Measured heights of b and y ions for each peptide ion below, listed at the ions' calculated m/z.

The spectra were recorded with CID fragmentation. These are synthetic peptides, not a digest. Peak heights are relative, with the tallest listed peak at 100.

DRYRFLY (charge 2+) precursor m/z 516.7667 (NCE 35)
182.081   7 = y1, 272.135   2 = b2,
295.165   1 = y2, 296.154   7 = b4²⁺,
369.688   6 = b5²⁺, 426.230   19 = b6²⁺,
435.199   41 = b3, 459.253   100 = y6²⁺,
591.300   1 = b4, 598.335   2 = y4,
761.398   6 = y5, 851.452   3 = b6

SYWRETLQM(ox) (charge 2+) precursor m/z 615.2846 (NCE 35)
251.103   10 = b2, 294.112   31 = y2,
297.145   2 = b4²⁺, 361.666   3 = b5²⁺,
397.197   3 = y6²⁺, 407.196   25 = y3,
412.190   4 = b6²⁺, 437.182   13 = b3,
468.732   10 = b7²⁺, 490.237   37 = y7²⁺,
508.244   19 = y4, 532.762   23 = b8²⁺,
571.769   22 = y8²⁺, 593.283   64 = b4,
637.286   13 = y5, 722.326   22 = b5,
793.387   22 = y6, 823.373   44 = b6,
936.457   100 = b7, 979.467   36 = y7,
1064.516   83 = b8

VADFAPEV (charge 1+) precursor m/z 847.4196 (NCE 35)
286.140   3 = b3, 344.182   100 = y3,
415.219   15 = y4, 433.208   7 = b4,
504.245   67 = b5, 562.287   4 = y5,
601.298   5 = b6, 677.314   10 = y6,
730.341   27 = b7, 748.351   2 = y7

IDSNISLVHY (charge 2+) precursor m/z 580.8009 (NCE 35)
182.081   3 = y1, 229.118   2 = b2,
316.150   7 = b3, 319.140   29 = y2,
418.208   16 = y3, 430.193   7 = b4,
490.264   14 = b9²⁺, 531.293   26 = y4,
543.277   37 = b5, 618.325   100 = y5,
630.309   7 = b6, 731.409   15 = y6,
743.393   4 = b7, 842.462   11 = b8,
845.452   12 = y7, 979.521   6 = b9

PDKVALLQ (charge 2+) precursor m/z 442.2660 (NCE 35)
147.076   46 = y1, 213.087   7 = b2,
260.160   39 = y2, 341.182   15 = b3,
369.231   9 = b7²⁺, 373.245   10 = y3,
511.287   16 = b5, 543.350   5 = y5,
624.372   41 = b6, 671.445   17 = y6,
737.456   100 = b7, 786.472   15 = y7

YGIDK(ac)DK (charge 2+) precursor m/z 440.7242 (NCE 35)
147.113   5 = y1, 221.092   23 = b2,
262.140   6 = y2, 330.682   5 = y5²⁺,
334.176   8 = b3, 432.245   100 = y3,
449.203   6 = b4, 547.272   59 = y4,
619.309   3 = b5, 660.356   45 = y5,
717.378   49 = y6, 734.336   5 = b6

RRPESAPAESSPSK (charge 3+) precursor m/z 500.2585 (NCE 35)
147.113   6 = y1, 157.108   4 = b2²⁺,
234.145   10 = y2, 253.134   6 = y5²⁺,
270.156   20 = b4²⁺, 313.210   28 = b2,
331.198   66 = y3, 349.191   14 = b6²⁺,
397.717   8 = b7²⁺, 401.701   38 = y8²⁺,
410.262   4 = b3, 418.230   11 = y4,
433.236   58 = b8²⁺, 437.219   7 = y9²⁺,
480.735   14 = y10²⁺, 505.262   7 = y5,
539.305   8 = b4, 541.273   37 = b10²⁺,
584.789   85 = b11²⁺, 593.783   6 = y12²⁺,
626.337   3 = b5, 633.315   30 = b12²⁺,
634.304   25 = y6, 671.833   4 = y13²⁺,
676.831   100 = b13²⁺, 697.374   4 = b6,
705.341   7 = y7, 802.394   18 = y8,
873.431   4 = y9, 960.463   4 = y10

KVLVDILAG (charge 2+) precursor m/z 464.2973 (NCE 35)
147.076   6 = y2, 260.160   3 = y3,
341.255   3 = b3, 373.245   4 = y4,
391.263   19 = b7²⁺, 426.781   100 = b8²⁺,
440.323   15 = b4, 488.271   8 = y5,
555.350   4 = b5, 587.340   3 = y6,
668.434   9 = b6, 700.424   1 = y7,
781.518   36 = b7

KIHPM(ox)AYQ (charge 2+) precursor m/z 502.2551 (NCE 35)
147.076   5 = y1, 242.186   4 = b2,
310.140   6 = y2, 379.245   92 = b3,
381.177   2 = y3, 429.221   13 = b7²⁺,
438.208   2 = y7²⁺, 528.212   2 = y4,
623.333   4 = b5, 625.265   100 = y5,
694.370   8 = b6, 762.324   9 = y6,
857.434   30 = b7, 875.408   1 = y7

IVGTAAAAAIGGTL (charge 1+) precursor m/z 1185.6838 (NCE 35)
442.266   1 = b5, 531.314   3 = y6,
584.340   9 = b7, 602.351   9 = y7,
655.377   21 = b8, 673.388   6 = y8,
726.414   64 = b9, 744.425   4 = y9,
815.462   1 = y10, 839.499   93 = b10,
896.520   37 = b11, 953.541   24 = b12,
973.531   10 = y12, 1054.589   100 = b13,
1072.600   3 = y13

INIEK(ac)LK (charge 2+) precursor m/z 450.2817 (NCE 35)
147.113   3 = y1, 228.134   51 = b2,
260.197   4 = y2, 336.718   3 = y5²⁺,
341.218   11 = b3, 393.740   2 = y6²⁺,
430.302   13 = y3, 470.261   3 = b4,
559.345   44 = y4, 640.366   2 = b5,
672.429   100 = y5, 753.451   6 = b6,
786.472   22 = y6